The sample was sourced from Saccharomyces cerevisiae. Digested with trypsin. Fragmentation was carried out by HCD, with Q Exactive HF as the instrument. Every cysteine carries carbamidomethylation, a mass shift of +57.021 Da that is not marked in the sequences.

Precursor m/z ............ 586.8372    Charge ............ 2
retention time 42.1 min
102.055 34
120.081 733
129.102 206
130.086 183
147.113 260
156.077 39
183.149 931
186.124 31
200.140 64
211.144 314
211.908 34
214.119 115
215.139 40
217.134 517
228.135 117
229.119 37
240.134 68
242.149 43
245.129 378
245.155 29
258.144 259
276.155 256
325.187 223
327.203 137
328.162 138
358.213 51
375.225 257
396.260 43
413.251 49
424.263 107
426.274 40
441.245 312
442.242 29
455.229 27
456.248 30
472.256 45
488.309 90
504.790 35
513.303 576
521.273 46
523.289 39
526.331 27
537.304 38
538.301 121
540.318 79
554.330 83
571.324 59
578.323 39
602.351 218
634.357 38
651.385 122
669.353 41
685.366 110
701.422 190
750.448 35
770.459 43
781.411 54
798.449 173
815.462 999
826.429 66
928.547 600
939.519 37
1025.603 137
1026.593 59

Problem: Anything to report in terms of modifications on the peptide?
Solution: The answer is no.

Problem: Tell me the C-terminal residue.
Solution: Residue: lysine (K).

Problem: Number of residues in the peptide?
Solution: The peptide is 10 residues long.

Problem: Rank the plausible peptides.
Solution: FPINVNIVEK
ID confidence: 99%
Also possible: -

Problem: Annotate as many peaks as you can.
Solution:
y7: 815.462
int. PI-CO: 183.149
F immonium: 120.081
y8: 928.547
y9++: 513.303
a2: 217.134
b2: 245.129
int. PI: 211.144
int. INVN: 441.245
y1: 147.113
y2-H2O: 258.144
y3: 375.225
y2: 276.155
int. PIN: 325.187
y5: 602.351
y1-H2O: 129.102
y6: 701.422
y1-NH3: 130.086
b7: 798.449
int. NVN: 328.162
int. INV: 327.203
y9: 1025.603
int. PINVNI: 651.385
int. PINVN: 538.301
int. IN: 228.135
int. NV: 214.119
b6: 685.366
y4: 488.309
int. IN-CO: 200.140
b5: 571.324
b3: 358.213
b4: 472.256
a7: 770.459
int. VNIV: 426.274
p-NH3++: 578.323
int. VE: 229.119
y9-NH3++: 504.790
E immonium: 102.055
int. NV-CO: 186.124
int. NIVE: 456.248
b4-NH3: 455.229

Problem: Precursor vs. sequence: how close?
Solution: Calculated m/z: 586.8373; error: -0.2 ppm.